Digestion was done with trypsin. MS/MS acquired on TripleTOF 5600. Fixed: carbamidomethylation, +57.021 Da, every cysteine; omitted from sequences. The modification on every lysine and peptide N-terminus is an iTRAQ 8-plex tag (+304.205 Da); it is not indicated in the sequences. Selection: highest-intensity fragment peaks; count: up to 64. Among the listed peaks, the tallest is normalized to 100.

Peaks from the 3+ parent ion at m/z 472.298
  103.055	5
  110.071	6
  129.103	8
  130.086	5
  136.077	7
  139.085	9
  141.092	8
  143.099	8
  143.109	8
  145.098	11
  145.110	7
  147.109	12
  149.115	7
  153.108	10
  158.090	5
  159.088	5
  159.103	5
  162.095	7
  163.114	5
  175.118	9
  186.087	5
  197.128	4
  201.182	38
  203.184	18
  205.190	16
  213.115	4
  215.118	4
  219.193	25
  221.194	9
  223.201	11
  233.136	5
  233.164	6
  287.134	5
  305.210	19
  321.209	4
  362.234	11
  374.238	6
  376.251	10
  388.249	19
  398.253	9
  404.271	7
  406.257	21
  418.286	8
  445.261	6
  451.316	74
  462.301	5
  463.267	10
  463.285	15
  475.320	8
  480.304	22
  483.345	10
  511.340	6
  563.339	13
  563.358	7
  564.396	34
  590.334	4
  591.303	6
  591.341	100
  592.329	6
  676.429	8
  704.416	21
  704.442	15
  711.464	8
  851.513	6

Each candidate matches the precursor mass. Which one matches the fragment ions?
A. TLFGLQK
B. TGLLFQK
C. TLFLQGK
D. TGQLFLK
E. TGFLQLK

The answer is D, TGQLFLK.

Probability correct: 0.99
Ion assignments: 305.210 = whole tag; 404.271 = y4-NH3^2; 406.257 = b1; 445.261 = b2-H2O; 451.316 = y1; 463.285 = b2; 563.339 = a3; 564.396 = y2; 591.341 = b3; 676.429 = a4; 704.416 = b4; 711.464 = y3